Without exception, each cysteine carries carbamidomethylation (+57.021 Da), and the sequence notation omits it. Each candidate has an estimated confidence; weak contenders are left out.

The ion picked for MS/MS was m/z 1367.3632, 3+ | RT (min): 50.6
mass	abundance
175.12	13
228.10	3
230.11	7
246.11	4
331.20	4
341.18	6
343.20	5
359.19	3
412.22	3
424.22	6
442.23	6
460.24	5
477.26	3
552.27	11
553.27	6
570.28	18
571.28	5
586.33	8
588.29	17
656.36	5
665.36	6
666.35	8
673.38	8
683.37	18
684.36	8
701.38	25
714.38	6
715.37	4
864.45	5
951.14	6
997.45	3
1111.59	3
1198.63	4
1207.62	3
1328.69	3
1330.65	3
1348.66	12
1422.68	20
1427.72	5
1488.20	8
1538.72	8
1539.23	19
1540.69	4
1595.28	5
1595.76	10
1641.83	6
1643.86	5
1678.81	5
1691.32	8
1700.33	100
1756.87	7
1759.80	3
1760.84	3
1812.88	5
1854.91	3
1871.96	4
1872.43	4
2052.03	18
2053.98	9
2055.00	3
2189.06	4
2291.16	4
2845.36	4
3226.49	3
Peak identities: y1+ (175.12), y7+ (864.45), y10+ (1207.62), y12+ (1427.72), y14+ (1641.83), y15+ (1756.87), y18+ (2052.03), y19+ (2189.06), y25++ (1422.68), y26++ (1488.20), y27++ (1538.72), y28++ (1595.28), y30++ (1700.33), b3+ (246.11), b4+ (359.19), b5+ (460.24), b6+ (588.29), b7+ (701.38), y7-NH3++ (424.22), y30-H2O++ (1691.32), b3-H2O+ (228.10), b4-H2O+ (341.18), b5-H2O+ (442.23), b6-H2O+ (570.28), b7-H2O+ (683.37), b7-NH3+ (684.36), a4+ (331.20), a7+ (673.38), TQ internal (230.11), ITQ internal (343.20), y27++ isotope (1539.23)
ID: TGSITQIPILTMPNDDITHPTPDLTGYITEGQIYIDR
Assignment confidence: 90%
Modifications: none
Monoisotopic mass: 4099.0460 Da
Share of listed intensity explained: 69%
Bonds covered: 17 of 36
Order not shown by the fragments: T1-S3, P8-I9, P13-T18, P20-P22, L24-T25, G26-Y27, I28-E30, G31-D36

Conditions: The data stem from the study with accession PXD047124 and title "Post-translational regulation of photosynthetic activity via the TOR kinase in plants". Sampled organism(s): Nicotiana benthamiana. Sample details: material: leaf; treatment: vehicle (DMSO). Protein digestion was performed with trypsin. Fragmentation: HCD; instrument: Q Exactive.